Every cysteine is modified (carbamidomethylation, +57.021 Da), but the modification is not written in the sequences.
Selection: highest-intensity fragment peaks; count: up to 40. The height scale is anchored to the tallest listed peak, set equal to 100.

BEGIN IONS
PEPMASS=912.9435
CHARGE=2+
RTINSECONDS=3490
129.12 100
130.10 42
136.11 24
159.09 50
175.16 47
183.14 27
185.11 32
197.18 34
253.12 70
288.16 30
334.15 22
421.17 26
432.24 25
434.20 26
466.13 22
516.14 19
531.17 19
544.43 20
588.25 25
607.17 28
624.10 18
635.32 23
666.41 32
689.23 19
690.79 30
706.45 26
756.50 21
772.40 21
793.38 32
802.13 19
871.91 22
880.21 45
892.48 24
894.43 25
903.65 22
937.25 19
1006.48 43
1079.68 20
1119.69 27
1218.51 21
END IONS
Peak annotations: {"635.32": "y_7", "706.45": "y_8 +A", "793.38": "y_9 +S", "892.48": "y_10 +V", "1006.48": "y_11 +N", "1119.69": "y_12 +I", "1218.51": "y_13 +V", "334.15": "b_2 +WM[+15.9949]", "421.17": "b_3 +S", "607.17": "b_5 +AD", "129.12": "y_1-H2O", "531.17": "y_6-NH3", "689.23": "y_8-NH3 or b_6-NH3"}
Leading candidate: WM[+15.9949]SADVINVSASGSSVAK
Conf.: confident, 99%
Elemental formula: C77H125N21O28S
Error: +0.0 ppm
Bond coverage: 9 of 17
Residues whose order the peaks leave open: W1-M2, A4-D5, S12-K18

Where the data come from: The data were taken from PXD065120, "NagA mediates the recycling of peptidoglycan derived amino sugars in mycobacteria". Source organism: Mycolicibacterium smegmatis. Experimental condition: material: whole cells; medium: Middlebrook 7H9; time: mid-exponential phase (OD600 0.8); genotype: nagA deletion mutant. Cleavage enzyme: trypsin. The measurements were made on Orbitrap Fusion. Fragment m/z values are accurate only to about 0.5.